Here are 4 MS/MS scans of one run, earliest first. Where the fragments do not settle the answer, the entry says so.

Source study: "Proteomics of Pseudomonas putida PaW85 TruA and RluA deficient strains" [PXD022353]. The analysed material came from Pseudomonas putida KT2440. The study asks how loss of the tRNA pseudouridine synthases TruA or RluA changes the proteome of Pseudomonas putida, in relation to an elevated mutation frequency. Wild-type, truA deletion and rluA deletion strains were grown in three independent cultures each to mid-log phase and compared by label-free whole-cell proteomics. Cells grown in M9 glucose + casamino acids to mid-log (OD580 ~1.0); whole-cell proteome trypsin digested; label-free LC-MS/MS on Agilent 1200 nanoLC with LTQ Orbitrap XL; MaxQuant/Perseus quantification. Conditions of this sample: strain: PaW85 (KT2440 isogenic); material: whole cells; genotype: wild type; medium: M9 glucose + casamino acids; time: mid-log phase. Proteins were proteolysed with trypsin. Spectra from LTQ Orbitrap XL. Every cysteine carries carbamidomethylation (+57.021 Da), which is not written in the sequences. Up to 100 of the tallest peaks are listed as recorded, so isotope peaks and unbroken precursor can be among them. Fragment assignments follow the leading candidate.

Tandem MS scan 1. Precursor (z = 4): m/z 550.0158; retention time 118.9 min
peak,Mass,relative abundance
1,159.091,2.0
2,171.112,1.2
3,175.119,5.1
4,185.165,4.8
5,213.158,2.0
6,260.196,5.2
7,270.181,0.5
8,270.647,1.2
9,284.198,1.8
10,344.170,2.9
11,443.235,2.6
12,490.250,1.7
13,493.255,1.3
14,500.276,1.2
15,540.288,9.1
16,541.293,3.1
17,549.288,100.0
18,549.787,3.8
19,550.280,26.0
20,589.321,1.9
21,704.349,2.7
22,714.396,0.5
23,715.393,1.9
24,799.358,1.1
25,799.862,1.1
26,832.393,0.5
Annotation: y2 +LK at 260.196, y4 +DD at 490.250, y5 +V at 589.321, y6 +D at 704.349, y8 +GA at 832.393, y15^2 at 799.358, b2 +VL at 213.158, b5 +ESA at 500.276, y6-NH3^2 at 344.170, a2 at 185.165, internal-AV at 171.112, y15^2 M+1 at 799.862
Leading candidate: VLESAVANAEHNEGADVDDLK as its M+1 isotope
Probability correct: 0.90
Formula: C91H146N26O37 | Cleavages seen: 8 of 20 | Order not shown by the fragments: V1-L2, E3-A5, A7-E13, G14-A15, L20-K21

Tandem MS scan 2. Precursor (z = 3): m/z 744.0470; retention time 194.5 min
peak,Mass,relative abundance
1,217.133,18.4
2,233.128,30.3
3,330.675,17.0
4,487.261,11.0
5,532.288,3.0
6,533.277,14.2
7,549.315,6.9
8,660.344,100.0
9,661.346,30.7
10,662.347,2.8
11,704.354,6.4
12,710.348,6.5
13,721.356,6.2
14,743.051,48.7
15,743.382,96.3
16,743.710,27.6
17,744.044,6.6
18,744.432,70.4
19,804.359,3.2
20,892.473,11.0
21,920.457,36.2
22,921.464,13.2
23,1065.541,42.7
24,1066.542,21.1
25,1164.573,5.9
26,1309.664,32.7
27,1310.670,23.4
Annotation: y9 at 1065.541, y9^2 at 533.277, y11 +PF at 1309.664, b4 at 532.288, b5 +Q at 660.344, b5^2 at 330.675, b7 +PY at 920.457, b9 +PF at 1164.573, precursor^3 at 743.710, b5 M+1 at 661.346, b5 M+2 at 662.347, precursor^3 M+1 at 744.044, b7 M+1 at 921.464, y9 M+1 at 1066.542, y11 M+1 at 1310.670
Leading candidate: RIDFQPYPFPSYTEELVK as its M+1 isotope
Probability correct: 0.60

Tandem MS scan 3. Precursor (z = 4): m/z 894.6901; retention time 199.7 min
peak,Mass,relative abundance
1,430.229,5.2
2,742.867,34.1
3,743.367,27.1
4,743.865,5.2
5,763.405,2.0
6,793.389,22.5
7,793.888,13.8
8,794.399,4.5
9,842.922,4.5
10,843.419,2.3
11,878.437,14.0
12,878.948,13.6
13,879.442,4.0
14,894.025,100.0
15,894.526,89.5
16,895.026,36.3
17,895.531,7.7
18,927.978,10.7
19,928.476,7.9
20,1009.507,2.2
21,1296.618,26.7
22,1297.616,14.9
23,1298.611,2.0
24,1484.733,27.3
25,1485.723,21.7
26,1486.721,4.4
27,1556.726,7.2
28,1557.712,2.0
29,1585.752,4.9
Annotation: y13 at 1484.733, y13^2 at 742.867, y14 +T at 1585.752, y14^2 at 793.389, y15^2 +V at 842.922, y16^2 +A at 878.437, y17^2 +V at 927.978, y18^2 +Y at 1009.507, b7 at 763.405, b12 at 1296.618, b14 +PY at 1556.726, y13^2 M+1 at 743.367, y13^2 M+2 at 743.865, y14^2 M+1 at 793.888, y15^2 M+1 at 843.419, y17^2 M+1 at 928.476, b12 M+1 at 1297.616, b12 M+2 at 1298.611
Leading candidate: SSYGVLRPFSSDPYYVAVTPDESFALDATKYK as its M+2 isotope
Probability correct: 0.90
Formula: C165H241N37O52 | Cleavages seen: 8 of 31 | Order not shown by the fragments: S1-R7, P8-D12, P13-Y14, P20-K32

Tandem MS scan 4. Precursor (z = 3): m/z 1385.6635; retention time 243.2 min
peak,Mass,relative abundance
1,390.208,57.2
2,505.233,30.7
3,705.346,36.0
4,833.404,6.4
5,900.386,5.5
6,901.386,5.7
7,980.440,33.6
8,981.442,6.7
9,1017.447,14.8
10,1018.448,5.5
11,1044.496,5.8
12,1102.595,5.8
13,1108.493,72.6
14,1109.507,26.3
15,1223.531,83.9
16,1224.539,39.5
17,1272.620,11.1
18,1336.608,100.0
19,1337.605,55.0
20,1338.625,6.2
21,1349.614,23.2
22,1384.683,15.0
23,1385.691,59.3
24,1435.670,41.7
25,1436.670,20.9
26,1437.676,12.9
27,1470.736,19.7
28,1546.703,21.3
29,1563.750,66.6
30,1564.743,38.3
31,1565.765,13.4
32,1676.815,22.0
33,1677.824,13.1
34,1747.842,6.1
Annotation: y3 +SQR at 390.208, y4 +D at 505.233, y6 +SL at 705.346, y7 +Q at 833.404, y8 +M(ox) at 980.440, y10 +GA at 1108.493, y11 +D at 1223.531, y12 +L at 1336.608, y13 +V at 1435.670, y15 +IQ at 1676.815, y16 +A at 1747.842, b13 at 1349.614, y10-CH4SO at 1044.496, y14-NH3 at 1546.703, b10-H2O at 1017.447, y8 M+1 at 981.442, b10-H2O M+1 at 1018.448, y11 M+1 at 1224.539, y12 M+1 at 1337.605, y13 M+1 at 1436.670, y13 M+2 at 1437.676, y15 M+1 at 1677.824
Leading candidate: TSAVEMESTVSNLNITDAQSAQQAIQVLDGAM(ox)QSLDSQR as its M+2 isotope
Probability correct: 0.85
Formula: C168H282N50O68S2 | Cleavages seen: 12 of 38 | Order not shown by the fragments: T1-L13, N14-Q23, I25-Q26, G30-A31, S34-L35, S37-R39